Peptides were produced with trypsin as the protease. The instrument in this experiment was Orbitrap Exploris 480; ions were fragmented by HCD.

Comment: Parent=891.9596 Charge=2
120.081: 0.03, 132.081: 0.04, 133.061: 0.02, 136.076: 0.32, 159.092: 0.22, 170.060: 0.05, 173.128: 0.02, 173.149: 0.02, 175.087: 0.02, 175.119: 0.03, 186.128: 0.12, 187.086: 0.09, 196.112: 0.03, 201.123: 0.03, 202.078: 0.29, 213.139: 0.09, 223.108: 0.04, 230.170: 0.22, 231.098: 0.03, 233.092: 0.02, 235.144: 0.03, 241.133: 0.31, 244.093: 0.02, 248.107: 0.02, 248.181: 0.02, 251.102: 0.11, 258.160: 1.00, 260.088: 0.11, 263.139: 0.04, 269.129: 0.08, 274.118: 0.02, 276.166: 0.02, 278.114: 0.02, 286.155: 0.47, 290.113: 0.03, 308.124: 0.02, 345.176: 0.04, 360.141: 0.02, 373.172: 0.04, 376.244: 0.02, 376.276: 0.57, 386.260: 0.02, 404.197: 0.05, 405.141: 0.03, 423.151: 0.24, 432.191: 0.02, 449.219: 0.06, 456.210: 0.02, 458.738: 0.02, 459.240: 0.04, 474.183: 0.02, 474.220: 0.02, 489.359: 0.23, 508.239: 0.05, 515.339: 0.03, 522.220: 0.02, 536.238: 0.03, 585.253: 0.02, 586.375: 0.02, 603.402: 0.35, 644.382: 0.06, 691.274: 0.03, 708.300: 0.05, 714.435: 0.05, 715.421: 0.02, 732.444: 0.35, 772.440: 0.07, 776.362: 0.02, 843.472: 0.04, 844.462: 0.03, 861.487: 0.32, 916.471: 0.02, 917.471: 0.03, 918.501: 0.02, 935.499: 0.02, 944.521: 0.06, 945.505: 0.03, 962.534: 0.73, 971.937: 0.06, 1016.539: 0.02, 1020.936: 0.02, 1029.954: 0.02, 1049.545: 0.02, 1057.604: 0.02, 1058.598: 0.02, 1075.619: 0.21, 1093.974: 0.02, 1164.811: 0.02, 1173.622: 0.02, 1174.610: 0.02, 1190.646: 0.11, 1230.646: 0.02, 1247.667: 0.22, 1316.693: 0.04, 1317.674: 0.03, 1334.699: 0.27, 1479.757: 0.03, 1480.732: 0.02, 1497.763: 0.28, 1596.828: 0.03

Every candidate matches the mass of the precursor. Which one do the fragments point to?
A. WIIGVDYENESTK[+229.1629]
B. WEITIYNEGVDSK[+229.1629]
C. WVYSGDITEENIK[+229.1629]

C
Matched b and y ions per candidate: 2 for A, 2 for B and 15 for C.

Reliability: very high
Matched peaks: 258.160 = a2, 962.534 = y6, 376.276 = y1, 286.155 = b2, 732.444 = y4, 603.402 = y3, 861.487 = y5, 136.076 = imm(Y), 1497.763 = y11, 1334.699 = y10, 423.151 = int YSGD, 489.359 = y2, 1247.667 = y9, 230.170 = tag ion, 159.092 = imm(W), 1075.619 = y7, 251.102 = int YS, 1190.646 = y8, 260.088 = int SGD, 449.219 = b3, 944.521 = y6-H2O, 708.300 = b6, 714.435 = y4-H2O, 223.108 = int YS-CO, 843.472 = y5-H2O, 263.139 = int VY, 1316.693 = y10-H2O, 373.172 = int SGDI, 1479.757 = y11-H2O, 231.098 = int TE, 945.505 = y6-NH3, 235.144 = int VY-CO, 1317.674 = y10-NH3, 844.462 = y5-NH3, 290.113 = int YSG-H2O, 1596.828 = y12, 308.124 = int YSG, 586.375 = y3-NH3, 360.141 = int TEE, 715.421 = y4-NH3, 1480.732 = y11-NH3, 1173.622 = y8-NH3, 1058.598 = y7-NH3, 244.093 = int EN, 474.183 = int TEEN, 1057.604 = y7-H2O, 233.092 = int YS-H2O, 1230.646 = y9-NH3